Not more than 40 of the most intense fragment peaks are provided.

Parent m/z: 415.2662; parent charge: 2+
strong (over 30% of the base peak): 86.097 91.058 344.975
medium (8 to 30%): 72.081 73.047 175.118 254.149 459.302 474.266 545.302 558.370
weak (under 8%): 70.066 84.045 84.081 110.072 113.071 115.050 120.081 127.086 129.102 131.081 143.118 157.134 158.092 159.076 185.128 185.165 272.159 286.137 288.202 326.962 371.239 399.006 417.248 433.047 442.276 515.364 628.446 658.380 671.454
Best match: GTLVIK(+43.01)R - highly likely, 90%
Modified residues: carbamylation on K6
Chemical formula: C36H68N12O10
Calculated mass: 828.5181 Da
Mass error: -0.3 ppm
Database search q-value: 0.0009
Protein match: Proline--tRNA ligase (proS, Q9I502)
Residues: 399-405
Stretches of unproven order: G1-T2, I5-K6
Fragment ions: 175.118 [y1] | 459.302 [y3] | 558.370 [y4] | 671.454 [y5] | 159.076 [b2] | 272.159 [b3] | 158.092 [y1-NH3] | 442.276 [y3-NH3] | 254.149 [b3-H2O] | 131.081 [a2] | 72.081 [V immonium] | 86.097 [L/I immonium]

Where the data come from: Origin (species): Pseudomonas aeruginosa BWHPSA046. The sample: strain: PAO1; material: total cell lysate; extract: streptavidin enrichment of desthiobiotin-clicked proteins. enzyme=trypsin. The instrument used was Q Exactive Plus. Fragments with a clear isotope pattern were recalculated as singly charged ions.